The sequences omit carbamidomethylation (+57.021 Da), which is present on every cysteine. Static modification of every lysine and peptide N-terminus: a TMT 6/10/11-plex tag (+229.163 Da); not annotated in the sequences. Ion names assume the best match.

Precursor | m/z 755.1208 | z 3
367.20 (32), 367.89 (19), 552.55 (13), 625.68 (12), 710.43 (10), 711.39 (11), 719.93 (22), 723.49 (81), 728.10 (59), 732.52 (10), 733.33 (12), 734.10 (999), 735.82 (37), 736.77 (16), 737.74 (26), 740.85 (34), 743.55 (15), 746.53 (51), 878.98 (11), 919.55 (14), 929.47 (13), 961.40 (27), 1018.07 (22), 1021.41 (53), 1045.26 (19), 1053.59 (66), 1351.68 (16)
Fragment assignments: 723.49 is y10++, 367.20 is y2++, 961.40 is y14++
Best hit: ITLNM[+15.9949]GVGEAIADKK
Posterior probability: 90%
Modifications: oxidation on M5
Formula: C91[13C]12H178N21[15N]3O29S
Calculated mass: 2262.3226 Da
Mass error: +7.9 ppm
Explained intensity: 8%
Bond coverage: 3 of 14
Protein's organism: Escherichia coli
Order not fixed by the main ion series: T2-M5, G6-D13

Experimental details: The material is from Escherichia coli. The sample: strain: DH5-alpha; material: cell lysate digest; medium: LB broth. Cleavage enzyme: trypsin. Mass spectrometer Orbitrap Fusion, fragmentation CID. MS2 resolution: low (0.5 m/z tolerance).